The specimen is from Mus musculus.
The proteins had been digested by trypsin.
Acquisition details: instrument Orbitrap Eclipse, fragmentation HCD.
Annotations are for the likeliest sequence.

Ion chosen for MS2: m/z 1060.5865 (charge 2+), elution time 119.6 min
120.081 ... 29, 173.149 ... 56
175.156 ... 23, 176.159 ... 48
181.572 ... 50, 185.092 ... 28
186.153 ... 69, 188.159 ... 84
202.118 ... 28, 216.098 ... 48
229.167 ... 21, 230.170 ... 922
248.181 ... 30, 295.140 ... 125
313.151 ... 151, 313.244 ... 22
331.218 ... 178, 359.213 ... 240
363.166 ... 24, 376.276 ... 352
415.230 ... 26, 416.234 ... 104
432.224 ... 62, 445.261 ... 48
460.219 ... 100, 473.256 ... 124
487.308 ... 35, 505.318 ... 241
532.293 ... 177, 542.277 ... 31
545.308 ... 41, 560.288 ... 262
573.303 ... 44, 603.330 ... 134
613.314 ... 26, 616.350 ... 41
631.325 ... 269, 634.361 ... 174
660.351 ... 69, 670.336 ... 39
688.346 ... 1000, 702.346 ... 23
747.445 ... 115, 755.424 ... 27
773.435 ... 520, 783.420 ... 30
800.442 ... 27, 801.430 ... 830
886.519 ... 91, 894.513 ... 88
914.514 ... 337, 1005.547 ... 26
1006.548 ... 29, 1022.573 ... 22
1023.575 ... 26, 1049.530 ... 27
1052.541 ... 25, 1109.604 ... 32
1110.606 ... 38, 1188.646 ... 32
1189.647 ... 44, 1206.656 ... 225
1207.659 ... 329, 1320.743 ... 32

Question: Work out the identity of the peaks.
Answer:
imm F: 120.081
internal PS: 185.092
internal SQ: 216.098
tag ion: 230.170
internal PSQ-H2O: 295.140
internal PSQ: 313.151
a1: 331.218
b1: 359.213
internal SQF: 363.166
y1: 376.276
b2: 416.234
a3: 445.261
internal PSQF: 460.219
b3: 473.256
y2-H2O: 487.308
y2: 505.318
a4: 532.293
b4-H2O: 542.277
b4: 560.288
internal PSQFL: 573.303
a5: 603.330
b5-H2O: 613.314
y3-H2O: 616.350
b5: 631.325
y3: 634.361
a6: 660.351
b6-H2O: 670.336
b6: 688.346
internal PSQFLE: 702.346
y4: 747.445
a7: 773.435
b7-H2O: 783.420
b7: 801.430
a8: 886.519
y5: 894.513
b8: 914.514
y6-NH3: 1005.547
y6-NH3 M+1: 1006.548
y6: 1022.573
y6 M+1: 1023.575
y7: 1109.604
y7 M+1: 1110.606
y8-H2O: 1188.646
y8-H2O M+1: 1189.647
y8: 1206.656
y8 M+1: 1207.659

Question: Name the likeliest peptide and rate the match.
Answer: (+229.16)-EGGSAGLIPSQFLEEK(+229.16) (confidence 99%)